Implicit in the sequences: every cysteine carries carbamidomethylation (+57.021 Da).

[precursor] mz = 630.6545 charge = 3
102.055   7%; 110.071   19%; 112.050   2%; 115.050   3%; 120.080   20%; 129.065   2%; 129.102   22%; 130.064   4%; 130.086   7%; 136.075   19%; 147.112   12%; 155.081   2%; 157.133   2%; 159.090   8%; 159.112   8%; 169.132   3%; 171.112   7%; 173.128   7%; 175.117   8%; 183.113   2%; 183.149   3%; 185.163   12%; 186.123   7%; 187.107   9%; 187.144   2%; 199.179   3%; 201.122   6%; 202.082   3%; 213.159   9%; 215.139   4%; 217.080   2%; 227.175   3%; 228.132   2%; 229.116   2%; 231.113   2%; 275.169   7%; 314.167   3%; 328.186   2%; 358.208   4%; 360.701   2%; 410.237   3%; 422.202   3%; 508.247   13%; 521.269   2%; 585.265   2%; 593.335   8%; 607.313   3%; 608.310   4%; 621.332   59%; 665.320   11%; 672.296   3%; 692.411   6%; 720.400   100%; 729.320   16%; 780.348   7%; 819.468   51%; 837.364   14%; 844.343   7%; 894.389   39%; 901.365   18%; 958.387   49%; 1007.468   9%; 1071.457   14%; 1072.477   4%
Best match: HGIEALVVIGGDGSYM[Oxidation]GAK
ID confidence: high, 99%
Molecular formula: C82H132N22O27S
Error: +3.4 ppm
Bond coverage: 13 of 18
Protein: ATP-dependent 6-phosphofructokinase (pfkA, Q9KNP2)
Neutral mass: 1888.942 Da
Assignments:
ion	m/z
immonium E	102.055
immonium H	110.071
int. GG	115.050
int. GA	129.065
y1-18	129.102
y1-17	130.086
immonium Y	136.075
y1	147.112
int. GI	171.112
int. LV-28	185.163
y2-17	201.122
int. LV	213.159
int. IGG	228.132
y3	275.169
int. IEA	314.167
y4-64	358.208
b7(2+)	360.701
b8(2+)	410.237
y4	422.202
b5	508.247
y5-64	521.269
y5	585.265
a6	593.335
b6	621.332
y7-64	665.320
y6	672.296
b7	720.400
y7	729.320
y8-64	780.348
b8	819.468
y9-64	837.364
y8	844.343
y10-64	894.389
y9	901.365
y10	958.387
y11-64	1007.468

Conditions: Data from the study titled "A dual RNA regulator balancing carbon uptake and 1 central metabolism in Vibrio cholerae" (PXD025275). Material from Vibrio cholerae O1 biovar El Tor str. N16961 was analysed. The protease here was trypsin. Fragmentation: HCD; instrument: Q Exactive Plus.